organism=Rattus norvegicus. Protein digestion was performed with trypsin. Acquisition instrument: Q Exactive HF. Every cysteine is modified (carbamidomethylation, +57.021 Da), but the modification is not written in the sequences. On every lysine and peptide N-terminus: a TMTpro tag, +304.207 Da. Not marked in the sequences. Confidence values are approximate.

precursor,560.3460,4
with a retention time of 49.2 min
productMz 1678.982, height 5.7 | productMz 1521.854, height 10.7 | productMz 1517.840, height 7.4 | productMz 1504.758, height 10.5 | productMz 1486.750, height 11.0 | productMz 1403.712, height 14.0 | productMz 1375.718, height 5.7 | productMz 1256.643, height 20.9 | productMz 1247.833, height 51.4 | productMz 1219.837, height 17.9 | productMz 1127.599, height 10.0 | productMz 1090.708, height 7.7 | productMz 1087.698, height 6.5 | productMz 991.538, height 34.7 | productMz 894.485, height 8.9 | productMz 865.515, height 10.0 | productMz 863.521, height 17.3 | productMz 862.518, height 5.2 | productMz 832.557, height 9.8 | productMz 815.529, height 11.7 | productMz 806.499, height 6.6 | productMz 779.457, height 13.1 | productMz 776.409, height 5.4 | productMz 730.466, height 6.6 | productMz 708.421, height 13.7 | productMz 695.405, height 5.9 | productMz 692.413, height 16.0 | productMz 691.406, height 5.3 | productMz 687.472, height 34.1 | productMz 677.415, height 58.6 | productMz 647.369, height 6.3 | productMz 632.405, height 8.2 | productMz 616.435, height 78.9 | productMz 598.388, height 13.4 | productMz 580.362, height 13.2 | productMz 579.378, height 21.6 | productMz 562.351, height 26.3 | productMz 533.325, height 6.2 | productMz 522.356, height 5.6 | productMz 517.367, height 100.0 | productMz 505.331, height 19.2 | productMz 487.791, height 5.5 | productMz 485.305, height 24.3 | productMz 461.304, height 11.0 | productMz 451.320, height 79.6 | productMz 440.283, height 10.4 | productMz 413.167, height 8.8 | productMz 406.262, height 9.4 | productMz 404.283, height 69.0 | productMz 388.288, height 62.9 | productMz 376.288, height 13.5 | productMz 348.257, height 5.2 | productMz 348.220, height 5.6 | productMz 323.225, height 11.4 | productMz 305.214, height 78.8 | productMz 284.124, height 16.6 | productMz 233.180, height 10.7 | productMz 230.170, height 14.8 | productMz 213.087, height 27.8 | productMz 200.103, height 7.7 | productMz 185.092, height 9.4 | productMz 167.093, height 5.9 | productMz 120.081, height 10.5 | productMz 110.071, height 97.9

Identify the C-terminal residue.
Residue: lysine (K).

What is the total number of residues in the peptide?
Residue count: 12.

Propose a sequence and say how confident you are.
VIVAQKPDAEQK 99%

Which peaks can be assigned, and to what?
185.092  internal PD-CO
200.103  internal AQ
213.087  internal PD
284.124  internal PDA
305.214  tag ion
376.288  a1
404.283  b1
413.167  internal PDAE
451.320  y1
517.367  b2
562.351  y2-NH3
579.378  y2
616.435  b3
632.405  internal AQK
687.472  b4
708.421  y3
730.466  b8 2+
779.457  y4
815.529  b5
894.485  y5
991.538  y6
1219.837  a6
1247.833  b6

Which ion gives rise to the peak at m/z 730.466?
m/z 730.466 = b8 2+; the first 8 residues (VIVAQKPD), charge 2+.

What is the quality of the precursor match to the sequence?
Calculated m/z: 560.3464; error: -0.7 ppm.

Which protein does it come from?
Pre-mRNA-splicing factor CWC22 homolog (Cwc22, A6HMK0), residues 655 to 666; the same sequence is also encoded elsewhere (other genes: 3).

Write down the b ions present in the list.
b1, b2, b3, b4, b5, b6 and b8.